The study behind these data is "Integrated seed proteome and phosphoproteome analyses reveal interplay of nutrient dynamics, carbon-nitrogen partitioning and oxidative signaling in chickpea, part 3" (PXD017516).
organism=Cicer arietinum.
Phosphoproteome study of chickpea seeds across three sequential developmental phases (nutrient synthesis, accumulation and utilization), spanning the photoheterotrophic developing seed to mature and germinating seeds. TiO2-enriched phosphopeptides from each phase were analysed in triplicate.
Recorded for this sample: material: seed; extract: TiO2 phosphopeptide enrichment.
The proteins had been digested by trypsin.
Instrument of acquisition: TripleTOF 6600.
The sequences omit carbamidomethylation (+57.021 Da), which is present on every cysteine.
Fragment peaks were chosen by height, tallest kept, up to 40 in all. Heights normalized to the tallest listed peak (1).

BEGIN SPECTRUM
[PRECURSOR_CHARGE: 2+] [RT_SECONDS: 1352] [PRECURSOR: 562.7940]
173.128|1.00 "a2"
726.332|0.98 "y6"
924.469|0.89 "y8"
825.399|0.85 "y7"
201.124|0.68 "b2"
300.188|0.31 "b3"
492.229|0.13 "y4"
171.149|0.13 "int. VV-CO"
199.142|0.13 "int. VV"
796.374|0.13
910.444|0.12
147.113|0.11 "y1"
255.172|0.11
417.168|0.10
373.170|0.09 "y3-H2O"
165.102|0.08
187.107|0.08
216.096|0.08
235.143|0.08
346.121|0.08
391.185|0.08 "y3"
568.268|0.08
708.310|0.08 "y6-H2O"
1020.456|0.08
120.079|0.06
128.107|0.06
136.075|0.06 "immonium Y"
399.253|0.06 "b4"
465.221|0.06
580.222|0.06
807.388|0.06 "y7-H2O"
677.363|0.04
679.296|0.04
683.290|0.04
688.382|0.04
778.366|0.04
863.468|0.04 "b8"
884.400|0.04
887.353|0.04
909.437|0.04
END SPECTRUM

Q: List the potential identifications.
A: SIVVYATEDK
How sure: 99%
Runners-up: none